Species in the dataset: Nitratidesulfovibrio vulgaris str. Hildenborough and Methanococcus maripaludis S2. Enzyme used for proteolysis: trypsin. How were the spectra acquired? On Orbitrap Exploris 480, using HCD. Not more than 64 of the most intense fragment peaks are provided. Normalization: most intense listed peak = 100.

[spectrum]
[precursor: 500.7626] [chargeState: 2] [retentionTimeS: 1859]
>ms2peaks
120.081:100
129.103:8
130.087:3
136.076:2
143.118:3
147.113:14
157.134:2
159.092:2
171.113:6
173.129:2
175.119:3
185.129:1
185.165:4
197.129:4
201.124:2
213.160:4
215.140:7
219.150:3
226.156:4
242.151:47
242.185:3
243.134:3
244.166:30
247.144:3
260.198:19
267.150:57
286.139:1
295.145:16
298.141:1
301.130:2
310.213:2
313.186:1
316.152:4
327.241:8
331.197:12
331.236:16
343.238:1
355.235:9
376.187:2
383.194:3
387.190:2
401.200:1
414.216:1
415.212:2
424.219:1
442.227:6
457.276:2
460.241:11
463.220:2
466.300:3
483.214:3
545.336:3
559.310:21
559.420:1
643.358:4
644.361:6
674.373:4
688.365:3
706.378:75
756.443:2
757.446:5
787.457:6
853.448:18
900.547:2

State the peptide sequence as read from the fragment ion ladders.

Neutral mass 999.511 Da (precursor m/z 500.7626, 2+).

From the C-terminus, the y series, with water plus one proton (19.018) as its origin:
y1 147.113: +128.095 = K
y2 244.166: +97.053 = P
y3 331.197: +87.031 = S
y4 460.241: +129.044 = E
y5 559.310: +99.069 = V
y6 706.378: +147.068 = F
y7 853.448: +147.070 = F
MH+ minus the last y ion: 147.07 = F

With a calculated mass of 999.507 Da, FFFVESPK is the matched peptide.

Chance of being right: 0.99
Peak annotations: 120.081 = imm F; 706.378 = y(6); 267.150 = a(2); 244.166 = y(2); 559.310 = y(5); 853.448 = y(7); 295.145 = b(2); 147.113 = y(1); 331.197 = y(3); 460.241 = y(4); 129.103 = y(1)-H2O; 442.227 = y(4)-H2O; 226.156 = y(2)-H2O; 316.152 = internal VES; 688.365 = y(6)-H2O; 219.150 = internal FV-CO; 247.144 = internal FV; 130.087 = y(1)-NH3; 463.220 = internal FVES; 376.187 = internal FVE; 414.216 = a(3); 313.186 = y(3)-H2O; 298.141 = internal VES-H2O
Likely interfering peptide: ELLWNVPK (2+, m/z 499.79): 243.134 = b(2); 343.238 = y(3); 457.276 = y(4); 643.358 = y(5); 756.443 = y(6)